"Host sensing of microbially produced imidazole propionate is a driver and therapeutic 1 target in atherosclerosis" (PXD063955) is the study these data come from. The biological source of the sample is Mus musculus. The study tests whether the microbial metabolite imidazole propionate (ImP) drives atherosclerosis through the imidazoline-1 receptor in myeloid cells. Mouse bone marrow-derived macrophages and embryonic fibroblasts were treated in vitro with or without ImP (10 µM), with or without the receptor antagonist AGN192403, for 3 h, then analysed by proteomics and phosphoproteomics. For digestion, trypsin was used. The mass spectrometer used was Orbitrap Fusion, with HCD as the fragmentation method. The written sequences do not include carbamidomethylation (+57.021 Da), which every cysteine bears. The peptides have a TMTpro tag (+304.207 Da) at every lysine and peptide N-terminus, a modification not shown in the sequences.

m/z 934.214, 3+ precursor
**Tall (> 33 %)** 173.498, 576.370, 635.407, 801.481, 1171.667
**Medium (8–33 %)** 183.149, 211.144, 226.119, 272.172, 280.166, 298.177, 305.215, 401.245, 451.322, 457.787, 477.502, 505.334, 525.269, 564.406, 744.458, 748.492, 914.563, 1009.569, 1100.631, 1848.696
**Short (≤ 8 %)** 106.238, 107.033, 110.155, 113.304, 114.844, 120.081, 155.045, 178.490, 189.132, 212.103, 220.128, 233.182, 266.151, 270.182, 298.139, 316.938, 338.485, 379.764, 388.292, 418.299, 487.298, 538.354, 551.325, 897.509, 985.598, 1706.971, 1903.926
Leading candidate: SLAPAGIADAPLSPLLTCIPSK
Estimated probability: 99%
Modified residues: only the fixed ones; Formula: C114[13C]14H216N26[15N]4O36S; Calculated monoisotopic mass: 2799.6065 Da; Intensity explained: 62%; Bond coverage: 13 of 21; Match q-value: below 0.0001; Precursor neutral mass: 2799.620 Da; Order taken from the database: S1-L2, P4-A5, P11-L16, T17-C18
Peak identities: int. PL-CO = 183.149, int. PL = 211.144, int. PAG = 226.119, int. PLS-H2O = 280.166, int. PLS = 298.177, tag ion = 305.215, y1 = 451.322, b2 = 505.334, int. PAGIAD = 525.269, y2 = 538.354, b3 = 576.370, y3 = 635.407, b5 = 744.458, y4 = 748.492, b6 = 801.481, b7 = 914.563, b8 = 985.598, y6 = 1009.569, b9 = 1100.631, b10 = 1171.667